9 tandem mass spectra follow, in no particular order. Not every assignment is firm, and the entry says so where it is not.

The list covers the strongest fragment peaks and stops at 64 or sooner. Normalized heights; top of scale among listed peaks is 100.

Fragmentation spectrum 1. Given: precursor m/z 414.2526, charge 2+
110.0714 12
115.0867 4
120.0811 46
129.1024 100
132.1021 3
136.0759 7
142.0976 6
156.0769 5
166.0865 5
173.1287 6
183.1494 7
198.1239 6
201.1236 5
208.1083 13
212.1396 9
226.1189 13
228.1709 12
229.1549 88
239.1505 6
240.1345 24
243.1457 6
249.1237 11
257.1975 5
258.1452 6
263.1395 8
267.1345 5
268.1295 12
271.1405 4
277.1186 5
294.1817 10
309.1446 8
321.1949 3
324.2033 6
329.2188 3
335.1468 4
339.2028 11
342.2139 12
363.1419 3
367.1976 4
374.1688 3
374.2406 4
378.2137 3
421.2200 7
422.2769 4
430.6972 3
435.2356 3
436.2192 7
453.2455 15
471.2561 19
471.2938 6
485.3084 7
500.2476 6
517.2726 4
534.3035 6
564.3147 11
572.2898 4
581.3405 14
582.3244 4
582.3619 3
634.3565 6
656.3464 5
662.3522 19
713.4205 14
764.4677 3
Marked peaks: 132.10 y1 +L, 229.15 y2 +P, 471.29 y4 +KN, 258.15 b2 +KE, 485.31 b4 +VK, 240.13 b2-H2O, 339.20 b3-H2O, 581.34 b5-H2O, 582.32 b5-NH3, 329.22 a3, 342.21 VKN internal, 471.26 EVKN internal
Possible identities:
1) KEVKNPL: highly likely, 90%
2) KNVEKPI: less likely, 5%
Another sequence also explains some of the peaks.
Molecular formula: C37H66N10O11; Theoretical neutral mass: 826.4913 Da; Taxon: Caenorhabditis elegans

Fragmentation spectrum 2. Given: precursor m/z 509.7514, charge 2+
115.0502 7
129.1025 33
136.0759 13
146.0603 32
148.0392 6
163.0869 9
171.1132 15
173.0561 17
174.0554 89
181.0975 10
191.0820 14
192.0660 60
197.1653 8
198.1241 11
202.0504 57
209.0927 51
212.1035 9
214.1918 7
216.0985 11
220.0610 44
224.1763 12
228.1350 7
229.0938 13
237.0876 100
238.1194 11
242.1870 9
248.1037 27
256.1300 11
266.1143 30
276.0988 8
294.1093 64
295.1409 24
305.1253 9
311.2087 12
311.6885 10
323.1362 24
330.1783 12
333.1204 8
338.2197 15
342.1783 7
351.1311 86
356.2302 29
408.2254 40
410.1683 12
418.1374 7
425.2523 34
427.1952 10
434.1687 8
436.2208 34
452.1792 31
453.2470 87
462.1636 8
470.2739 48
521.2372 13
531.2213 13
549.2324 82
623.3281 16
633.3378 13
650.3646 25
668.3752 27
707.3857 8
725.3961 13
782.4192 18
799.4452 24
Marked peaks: 237.09 y1 +W(+31.99), 294.11 y2 +G, 351.13 y3 +G, 452.18 y4 +T, 549.23 y5 +P, 242.19 b2 +KL, 356.23 b3 +N, 470.27 b4 +N, 668.38 b6 +PT, 725.40 b7 +G, 782.42 b8 +G, 276.10 y2-H2O, 333.12 y3-H2O, 434.17 y4-H2O, 531.22 y5-H2O, 224.18 b2-H2O, 338.22 b3-H2O, 453.25 b4-NH3, 650.36 b6-H2O, 707.39 b7-H2O, 214.19 a2, 115.05 GG internal, 212.10 NP internal, 216.10 TGG internal, 228.14 LN internal, 229.09 NN internal, 238.12 PTG-H2O internal, 256.13 PTG internal, 342.18 LNN internal, 427.20 NNPT internal
Possible identities:
1) KLNNPTGGW(+31.99): highly likely, 90%
Molecular formula: C44H67N13O15; Theoretical neutral mass: 1017.4880 Da; Taxon: Caenorhabditis elegans

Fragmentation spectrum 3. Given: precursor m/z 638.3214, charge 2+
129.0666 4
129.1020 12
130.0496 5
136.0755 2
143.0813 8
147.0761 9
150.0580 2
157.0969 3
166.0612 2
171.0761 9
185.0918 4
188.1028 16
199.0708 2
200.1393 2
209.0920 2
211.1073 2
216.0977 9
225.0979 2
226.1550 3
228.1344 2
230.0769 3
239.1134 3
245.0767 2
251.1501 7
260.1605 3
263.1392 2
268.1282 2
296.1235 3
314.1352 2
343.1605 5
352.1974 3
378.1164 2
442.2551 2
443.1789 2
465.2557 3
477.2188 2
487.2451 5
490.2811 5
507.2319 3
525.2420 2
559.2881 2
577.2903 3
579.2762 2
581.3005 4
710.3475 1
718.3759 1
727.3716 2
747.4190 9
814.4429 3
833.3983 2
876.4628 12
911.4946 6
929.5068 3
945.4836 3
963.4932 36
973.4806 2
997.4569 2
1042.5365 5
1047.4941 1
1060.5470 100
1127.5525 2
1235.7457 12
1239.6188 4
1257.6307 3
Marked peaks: 150.06 y1 +M, 490.28 y4 +RIA, 747.42 y6 +EK, 876.46 y7 +E, 963.49 y8 +S, 1060.55 y9 +P, 581.30 y10 2+ +T, 216.10 b2 +NT, 945.48 y8-H2O, 1042.54 y9-H2O, 199.07 b2-NH3, 296.12 b3-NH3, 188.10 a2, 157.10 PS-CO internal, 185.09 PS internal, 314.14 PSE internal, 443.18 PSEE internal, 727.37 PSEEKR internal
Possible identities:
1) NTPSEEKRIAM: almost certain, 99%
Molecular formula: C52H90N16O19S; Theoretical neutral mass: 1274.6289 Da; Taxon: Caenorhabditis elegans

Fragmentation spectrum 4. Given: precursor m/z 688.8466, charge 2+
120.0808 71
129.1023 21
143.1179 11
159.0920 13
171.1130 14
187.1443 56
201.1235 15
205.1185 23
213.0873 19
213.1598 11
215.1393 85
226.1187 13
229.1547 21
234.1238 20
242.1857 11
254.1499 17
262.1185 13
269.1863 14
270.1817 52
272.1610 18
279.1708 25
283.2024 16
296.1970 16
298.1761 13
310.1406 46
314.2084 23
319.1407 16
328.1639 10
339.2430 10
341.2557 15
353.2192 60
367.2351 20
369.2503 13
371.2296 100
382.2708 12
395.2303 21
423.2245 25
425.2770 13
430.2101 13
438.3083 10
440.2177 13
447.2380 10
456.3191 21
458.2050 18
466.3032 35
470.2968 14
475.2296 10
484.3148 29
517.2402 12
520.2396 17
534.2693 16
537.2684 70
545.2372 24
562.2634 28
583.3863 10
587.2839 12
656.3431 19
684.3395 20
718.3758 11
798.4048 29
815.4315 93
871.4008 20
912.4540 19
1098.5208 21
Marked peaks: 279.17 y2 +FL, 718.38 y6, 815.43 y7 +P, 562.26 b5, 871.40 b8 +PPD, 1098.52 b10 +IN, 798.40 y7-NH3, 226.12 b2-H2O, 545.24 b5-NH3, 534.27 a5, 310.14 PPD internal, 319.14 NGF internal, 423.22 PPDI internal, 440.22 PDIN internal, 447.24 KNGF internal, 537.27 PPDIN internal, 587.28 PDINF internal, 684.34 PPDINF internal, 120.08 F immonium
Possible identities:
1) DKNGFPPDINFL: more likely than not, 80%

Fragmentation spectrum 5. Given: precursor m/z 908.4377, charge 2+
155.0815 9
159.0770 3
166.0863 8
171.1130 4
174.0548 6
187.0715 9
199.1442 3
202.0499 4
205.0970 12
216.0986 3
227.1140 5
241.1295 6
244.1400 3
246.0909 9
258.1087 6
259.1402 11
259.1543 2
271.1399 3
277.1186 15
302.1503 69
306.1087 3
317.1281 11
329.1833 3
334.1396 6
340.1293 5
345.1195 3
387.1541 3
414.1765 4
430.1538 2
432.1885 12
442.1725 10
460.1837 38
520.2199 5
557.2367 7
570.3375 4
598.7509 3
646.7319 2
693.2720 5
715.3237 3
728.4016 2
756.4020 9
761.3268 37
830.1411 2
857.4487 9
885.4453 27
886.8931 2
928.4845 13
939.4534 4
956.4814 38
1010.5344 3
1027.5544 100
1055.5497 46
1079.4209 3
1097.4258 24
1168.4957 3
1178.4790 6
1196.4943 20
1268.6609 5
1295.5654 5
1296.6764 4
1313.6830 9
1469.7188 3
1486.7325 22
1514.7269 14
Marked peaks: 205.10 y1 +W, 302.15 y2 +P, 520.22 y3 +W(+31.99), 761.33 y6 +PGS, 244.14 b2 +SR, 570.34 b5 +IVN, 756.40 b7 +GE, 885.45 b8 +E, 956.48 b9 +A, 1055.55 b10 +V, 1514.73 b14, 227.11 b2-NH3, 939.45 b9-NH3, 728.40 a7, 857.45 a8, 928.48 a9, 1027.55 a10, 1486.73 a14, 271.14 VNG internal, 387.15 GEEA internal, 460.18 PGSW(+31.99) internal, 557.24 PGSW(+31.99)P internal
Possible identities:
1) SRIVNGEEAVPGSW(+31.99)PW: highly likely, 90%
Molecular formula: C81H118N22O26; Theoretical neutral mass: 1814.8588 Da; Taxon: Bos taurus

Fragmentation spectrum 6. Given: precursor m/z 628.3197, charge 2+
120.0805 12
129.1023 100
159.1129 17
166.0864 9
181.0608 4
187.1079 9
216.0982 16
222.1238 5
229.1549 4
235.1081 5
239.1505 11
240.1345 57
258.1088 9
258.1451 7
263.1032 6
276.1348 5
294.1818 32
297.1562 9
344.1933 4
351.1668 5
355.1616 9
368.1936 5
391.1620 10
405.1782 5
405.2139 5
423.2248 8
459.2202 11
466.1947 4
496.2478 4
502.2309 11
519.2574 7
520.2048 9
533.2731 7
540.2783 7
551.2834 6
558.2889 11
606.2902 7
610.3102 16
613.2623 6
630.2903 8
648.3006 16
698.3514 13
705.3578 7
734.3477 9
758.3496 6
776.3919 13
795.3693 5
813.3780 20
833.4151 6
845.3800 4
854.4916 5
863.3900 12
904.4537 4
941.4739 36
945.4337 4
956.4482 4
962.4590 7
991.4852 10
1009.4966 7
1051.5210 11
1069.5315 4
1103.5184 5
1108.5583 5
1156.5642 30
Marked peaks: 166.09 y1 +F, 294.18 y2 +K, 423.22 y3 +E, 551.28 y4 +Q, 698.35 y5 +F, 813.38 y6 +D, 941.47 y7 +K, 1069.53 y8 +Q, 1156.56 y9 +S, 187.11 b2 +VS, 558.29 b5 +QKD, 705.36 b6 +F, 833.42 b7 +Q, 962.46 b8 +E, 405.21 y3-H2O, 533.27 y4-H2O, 795.37 y6-H2O, 1051.52 y8-H2O, 297.16 b3-H2O, 540.28 b5-H2O, 945.43 b8-NH3, 159.11 a2, 344.19 SQK internal, 391.16 DFQ internal, 405.18 FQE internal, 459.22 SQKD internal, 519.26 QKDF internal, 520.20 DFQE internal, 120.08 F immonium
Possible identities:
1) VSQKDFQEKF: almost certain, 99%
Molecular formula: C57H86N14O18; Theoretical neutral mass: 1254.6245 Da; Taxon: Caenorhabditis elegans

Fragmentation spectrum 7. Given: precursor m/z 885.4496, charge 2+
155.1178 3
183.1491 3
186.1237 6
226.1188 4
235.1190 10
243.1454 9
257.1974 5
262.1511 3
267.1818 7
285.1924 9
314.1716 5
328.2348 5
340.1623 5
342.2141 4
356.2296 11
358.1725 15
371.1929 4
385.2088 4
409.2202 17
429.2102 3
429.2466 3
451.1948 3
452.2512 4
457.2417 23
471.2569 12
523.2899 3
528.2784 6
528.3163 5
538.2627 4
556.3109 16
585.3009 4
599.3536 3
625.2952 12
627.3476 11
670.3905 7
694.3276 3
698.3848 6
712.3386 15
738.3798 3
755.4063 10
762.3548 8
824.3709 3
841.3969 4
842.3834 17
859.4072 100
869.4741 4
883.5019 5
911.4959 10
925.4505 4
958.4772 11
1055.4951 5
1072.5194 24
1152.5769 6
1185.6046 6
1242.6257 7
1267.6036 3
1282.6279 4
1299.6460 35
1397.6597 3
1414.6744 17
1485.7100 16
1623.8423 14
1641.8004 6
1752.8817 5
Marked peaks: 409.22 y3 +SRF, 538.26 y4 +E, 625.30 y5 +S, 762.35 y6 +H, 859.41 y7 +P, 958.48 y8 +V, 1072.52 y9 +N, 1185.60 y10 +I, 1242.63 y11 +G, 1299.65 y12 +G, 1414.67 y13 +D, 1485.71 y14 +A, 1641.80 y16 +GV, 186.12 b2 +KG, 285.19 b3 +V, 356.23 b4 +A, 471.26 b5 +D, 528.28 b6 +G, 585.30 b7 +G, 698.38 b8 +I, 911.50 b10 +NV, 841.40 y7-H2O, 842.38 y7-NH3, 1055.50 y9-NH3, 1282.63 y12-NH3, 267.18 b3-H2O, 257.20 a3, 328.23 a4, 670.39 a8, 883.50 a10, 235.12 PH internal, 451.19 PHSE internal, 694.33 PHSESR internal
Possible identities:
1) KGVADGGINVPHSESRF: almost certain, 99%
Molecular formula: C76H120N24O25; Theoretical neutral mass: 1768.8856 Da; Taxon: Caenorhabditis elegans

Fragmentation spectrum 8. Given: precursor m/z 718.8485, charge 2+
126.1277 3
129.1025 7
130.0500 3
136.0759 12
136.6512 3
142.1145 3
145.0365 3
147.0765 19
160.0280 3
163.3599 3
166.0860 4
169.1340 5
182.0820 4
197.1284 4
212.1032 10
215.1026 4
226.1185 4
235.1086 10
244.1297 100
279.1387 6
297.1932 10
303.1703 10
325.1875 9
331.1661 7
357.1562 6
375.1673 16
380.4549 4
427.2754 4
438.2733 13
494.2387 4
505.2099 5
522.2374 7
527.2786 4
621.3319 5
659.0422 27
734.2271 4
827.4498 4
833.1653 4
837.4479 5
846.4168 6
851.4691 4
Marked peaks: 147.08 y1 +Q, 244.13 y2 +P, 212.10 b2 +NP, 375.17 b3 +Y, 522.24 b4 +F, 846.42 b8, 130.05 y1-NH3, 226.12 y2-H2O, 851.47 y9-CH4SO, 357.16 b3-H2O, 505.21 b4-NH3, 494.24 a4, 325.19 PGGI internal, 438.27 PGGII internal, 136.08 Y immonium
Possible identities:
1) NPYFPGGIISM(+15.99)PQ: almost certain, 99%
Molecular formula: C66H97N15O19S; Theoretical neutral mass: 1435.6806 Da; Taxon: Caenorhabditis elegans

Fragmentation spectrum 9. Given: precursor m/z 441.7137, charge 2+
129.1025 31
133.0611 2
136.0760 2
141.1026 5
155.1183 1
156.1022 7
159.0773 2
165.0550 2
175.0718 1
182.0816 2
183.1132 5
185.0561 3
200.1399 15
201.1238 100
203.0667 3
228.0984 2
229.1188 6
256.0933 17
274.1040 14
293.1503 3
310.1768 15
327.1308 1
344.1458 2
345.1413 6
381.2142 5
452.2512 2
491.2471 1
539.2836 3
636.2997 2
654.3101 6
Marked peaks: 182.08 y1 +Y, 310.18 y2 +K, 381.21 y3 +A, 452.25 y4 +A, 539.28 y5 +S, 654.31 y6 +D, 229.12 b2 +DI, 344.15 b3 +D, 293.15 y2-NH3, 636.30 y6-H2O, 201.12 a2, 159.08 SA internal, 175.07 DS-CO internal, 185.06 DS-H2O internal, 200.14 AK internal, 203.07 DS internal, 256.09 DSA-H2O internal, 274.10 DSA internal, 345.14 DSAA internal, 136.08 Y immonium
Possible identities:
1) DIDSAAKY: almost certain, 99%
Molecular formula: C38H59N9O15; Theoretical neutral mass: 881.4131 Da; Taxon: Caenorhabditis elegans

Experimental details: Sample species: Caenorhabditis elegans. enzyme=chymotrypsin.